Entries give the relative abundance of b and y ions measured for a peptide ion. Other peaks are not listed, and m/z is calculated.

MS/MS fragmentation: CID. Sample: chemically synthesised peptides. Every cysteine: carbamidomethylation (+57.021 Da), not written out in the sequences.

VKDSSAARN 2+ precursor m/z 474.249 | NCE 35
228.171	20	b2
289.162	2	y2
343.198	13	b3
360.199	6	y3
360.667	1	y7 2+
408.222	16	b8 2+
424.715	30	y8 2+
430.230	5	b4
431.236	7	y4
517.262	2	b5
518.268	10	y5
588.299	5	b6
605.300	26	y6
659.336	1	b7
720.327	100	y7

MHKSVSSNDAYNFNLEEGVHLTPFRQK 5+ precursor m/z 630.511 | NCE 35
269.107	3	b2
338.200	3	y5 2+
342.866	2	y8 3+
375.889	2	y9 3+
394.896	3	y10 3+
407.517	1	b11 3+
436.208	2	b8 2+
437.910	4	y11 3+
445.266	4	y7 2+
480.925	2	y12 3+
484.234	2	b4
493.722	6	b9 2+
494.554	13	b13 3+
513.796	6	y8 2+
518.619	11	y13 3+
529.240	29	b10 2+
532.568	7	b14 3+
556.634	16	y14 3+
563.330	5	y9 2+
570.263	23	b15 3+
578.341	2	y4
583.302	3	b5
591.841	35	y10 2+
605.656	11	y15 3+
610.772	39	b11 2+
613.277	10	b16 3+
643.671	4	y16 3+
656.362	68	y11 2+
667.793	91	b12 2+
670.334	3	b6
675.394	10	y5
698.025	12	y17 3+
708.321	2	b19 3+
720.883	100	y12 2+
721.704	25	y18 3+
741.328	34	b13 2+
754.008	5	b20 3+
757.366	2	b7
760.047	4	y19 3+
776.441	4	y6
777.425	62	y13 2+
791.702	2	b21 3+
798.349	59	b14 2+
825.385	12	b22 3+
827.072	2	y21 3+
834.447	57	y14 2+
854.891	13	b15 2+
856.082	5	y22 3+
889.525	2	y7
907.981	10	y15 2+
919.412	3	b16 2+
958.792	1	b25 3+
965.003	5	y16 2+

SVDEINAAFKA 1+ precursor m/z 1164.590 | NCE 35
365.218	7	y3
431.177	11	b4
436.255	25	y4
507.293	25	y5
544.261	10	b5
621.336	49	y6
658.304	6	b6
729.341	39	b7
734.420	40	y7
800.378	42	b8
863.462	100	y8
947.447	89	b9
978.489	31	y9
1075.542	47	b10
1077.557	7	y10

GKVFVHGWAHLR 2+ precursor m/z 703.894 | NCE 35
285.192	5	b3
288.203	4	y2
370.204	1	y6 2+
425.262	10	y3
432.261	10	b4
438.733	12	y7 2+
488.267	4	y8 2+
496.299	19	y4
531.329	24	b5
561.801	20	y9 2+
611.336	36	y10 2+
616.838	3	b11 2+
668.388	45	b6
675.383	14	y11 2+
682.378	18	y5
725.409	8	b7
739.400	70	y6
876.459	100	y7
911.489	10	b8
975.527	30	y8
982.526	8	b9
1119.585	5	b10
1122.596	27	y9
1221.664	3	y10
1232.669	8	b11

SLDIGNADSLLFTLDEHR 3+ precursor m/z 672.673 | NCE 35
201.123	3	b2
316.150	11	b3
429.234	4	b4
486.256	2	b5
708.859	4	y12 2+
765.881	8	y13 2+
794.392	45	y14 2+
850.934	22	y15 2+
908.447	100	y16 2+

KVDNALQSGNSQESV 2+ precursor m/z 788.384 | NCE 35
334.161	4	y3
343.198	4	b3
457.241	5	b4
462.219	5	y4
514.262	2	b10 2+
528.278	14	b5
549.251	10	y5
557.778	3	b11 2+
621.807	5	b12 2+
641.362	97	b6
663.294	5	y6
686.329	49	b13 2+
720.316	37	y7
729.845	50	b14 2+
769.420	100	b7
807.348	59	y8
856.452	31	b8
913.474	10	b9
935.406	69	y9
1027.517	27	b10
1048.491	22	y10
1114.549	14	b11
1119.528	8	y11
1233.571	5	y12
1242.607	21	b12
1348.598	5	y13
1371.650	8	b13